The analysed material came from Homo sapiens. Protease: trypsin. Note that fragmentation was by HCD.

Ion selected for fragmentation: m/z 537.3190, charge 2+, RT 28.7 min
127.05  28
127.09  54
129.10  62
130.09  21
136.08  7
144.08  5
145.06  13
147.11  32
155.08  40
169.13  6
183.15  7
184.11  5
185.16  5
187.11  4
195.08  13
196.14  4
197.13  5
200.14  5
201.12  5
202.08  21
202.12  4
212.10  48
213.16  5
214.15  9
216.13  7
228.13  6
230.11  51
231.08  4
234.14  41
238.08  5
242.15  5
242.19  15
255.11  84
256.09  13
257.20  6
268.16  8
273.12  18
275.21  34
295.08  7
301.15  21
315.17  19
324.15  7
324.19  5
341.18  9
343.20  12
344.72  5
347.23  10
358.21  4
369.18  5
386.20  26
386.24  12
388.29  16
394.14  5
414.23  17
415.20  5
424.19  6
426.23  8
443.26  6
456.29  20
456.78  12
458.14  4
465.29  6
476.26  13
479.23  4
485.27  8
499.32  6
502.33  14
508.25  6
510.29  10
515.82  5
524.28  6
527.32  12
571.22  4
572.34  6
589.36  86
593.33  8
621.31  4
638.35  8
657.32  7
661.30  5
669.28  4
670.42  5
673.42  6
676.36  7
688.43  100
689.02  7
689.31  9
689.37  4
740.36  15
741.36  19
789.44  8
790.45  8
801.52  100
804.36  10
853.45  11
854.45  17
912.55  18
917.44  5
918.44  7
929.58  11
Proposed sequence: [+43.0058]-TQLVSNLKK, probability 99%
Theoretical neutral mass: 1072.6241 Da | Intensity explained: 56% | Source protein: Aspartate aminotransferase, mitochondrial (GOT2, P00505) | Organism: Homo sapiens
What each peak is:
129.10  y1-H2O
130.09  y1-NH3
145.06  b1
147.11  y1
185.16  LV-CO internal
187.11  VS internal
200.14  NL-CO internal
202.08  SN internal
213.16  LV internal
214.15  QL-CO internal
228.13  NL internal
242.15  QL internal
242.19  LK internal
255.11  b2-H2O
256.09  b2-NH3
257.20  y2-H2O
273.12  b2
275.21  y2
301.15  VSN internal
315.17  SNL internal
344.72  y6²⁺
358.21  a3
369.18  b3-NH3
386.20  b3
388.29  y3
414.23  LVSN internal
443.26  SNLK internal
456.29  y8-H2O²⁺
456.78  y8-NH3²⁺
465.29  y8²⁺
485.27  b4
502.33  y4
572.34  y5-NH3
589.36  y5
670.42  y6-H2O
688.43  y6
801.52  y7
912.55  y8-NH3
929.58  y8